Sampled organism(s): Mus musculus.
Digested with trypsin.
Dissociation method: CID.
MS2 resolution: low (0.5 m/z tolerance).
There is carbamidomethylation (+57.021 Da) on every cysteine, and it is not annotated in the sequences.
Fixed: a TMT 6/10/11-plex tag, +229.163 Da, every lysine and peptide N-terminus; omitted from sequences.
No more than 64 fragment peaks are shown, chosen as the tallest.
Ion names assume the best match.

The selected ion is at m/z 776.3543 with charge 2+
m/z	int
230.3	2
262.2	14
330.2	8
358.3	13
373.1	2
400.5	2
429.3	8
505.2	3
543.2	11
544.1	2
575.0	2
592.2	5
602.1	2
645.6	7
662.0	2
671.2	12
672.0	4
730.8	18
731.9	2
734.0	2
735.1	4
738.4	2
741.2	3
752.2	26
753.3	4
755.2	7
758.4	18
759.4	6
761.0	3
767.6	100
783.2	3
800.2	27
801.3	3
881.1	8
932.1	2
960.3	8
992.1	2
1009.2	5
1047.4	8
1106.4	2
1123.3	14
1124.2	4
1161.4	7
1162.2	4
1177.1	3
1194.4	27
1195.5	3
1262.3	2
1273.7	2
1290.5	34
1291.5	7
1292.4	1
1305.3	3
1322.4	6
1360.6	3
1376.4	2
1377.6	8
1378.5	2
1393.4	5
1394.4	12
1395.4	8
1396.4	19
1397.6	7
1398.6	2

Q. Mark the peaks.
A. 262.2 -> y2; 505.2 -> y4; 592.2 -> y5; 752.2 -> y6; 881.1 -> y7; 1009.2 -> y8; 1123.3 -> y9; 1194.4 -> y10; 358.3 -> b1; 429.3 -> b2; 543.2 -> b3; 671.2 -> b4; 800.2 -> b5; 960.3 -> b6; 1047.4 -> b7; 1161.4 -> b8; 1290.5 -> b9; 1377.6 -> b10; 373.1 -> y3-H2O; 735.1 -> y6-NH3; 1106.4 -> y9-NH3; 783.2 -> b5-NH3; 1360.6 -> b10-NH3; 330.2 -> a1; 767.6 -> prec-H2O++; 544.1 -> b3 isotope; 672.0 -> b4 isotope; 753.3 -> y6 isotope; 801.3 -> b5 isotope; 1124.2 -> y9 isotope; 1162.2 -> b8 isotope; 1195.5 -> y10 isotope; 1291.5 -> b9 isotope; 1378.5 -> b10 isotope

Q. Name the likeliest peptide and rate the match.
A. QANQECSNESR
Probability: 0.99

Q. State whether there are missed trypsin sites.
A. The peptide contains none.

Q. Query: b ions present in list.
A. b1, b2, b3, b4, b5, b6, b7, b8, b9 and b10.

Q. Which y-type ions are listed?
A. y2, y4, y5, y6, y7, y8, y9 and y10.